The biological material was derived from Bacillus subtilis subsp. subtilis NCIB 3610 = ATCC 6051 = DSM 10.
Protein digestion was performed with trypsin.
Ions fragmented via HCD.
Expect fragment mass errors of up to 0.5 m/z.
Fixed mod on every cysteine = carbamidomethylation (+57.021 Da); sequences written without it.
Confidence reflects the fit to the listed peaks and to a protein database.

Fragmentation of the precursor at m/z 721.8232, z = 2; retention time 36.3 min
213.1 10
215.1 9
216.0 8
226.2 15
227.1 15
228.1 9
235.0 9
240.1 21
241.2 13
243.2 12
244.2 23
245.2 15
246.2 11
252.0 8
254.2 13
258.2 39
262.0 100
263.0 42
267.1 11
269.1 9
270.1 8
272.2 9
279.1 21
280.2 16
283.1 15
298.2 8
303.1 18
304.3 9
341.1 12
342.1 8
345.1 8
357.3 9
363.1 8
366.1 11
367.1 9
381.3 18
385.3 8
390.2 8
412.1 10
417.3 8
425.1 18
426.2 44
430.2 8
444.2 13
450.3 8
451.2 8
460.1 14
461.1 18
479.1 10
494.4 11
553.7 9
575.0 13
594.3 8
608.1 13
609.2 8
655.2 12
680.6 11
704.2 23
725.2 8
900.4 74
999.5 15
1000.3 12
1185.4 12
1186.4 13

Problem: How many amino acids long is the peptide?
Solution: Its length is 11 residues.

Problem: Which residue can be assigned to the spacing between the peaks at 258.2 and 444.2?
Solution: Difference 186.0, in line with tryptophan (W) (residue mass 186.1).

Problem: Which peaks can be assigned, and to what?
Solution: 655.2 y5; 900.4 y7; 999.5 y8; 1185.4 y9; 258.2 b2; 444.2 b3; 450.3 y3-NH3; 240.1 b2-H2O; 426.2 b3-H2O; 1000.3 y8 13C

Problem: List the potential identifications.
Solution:
* EQWVNMTSYER - very strong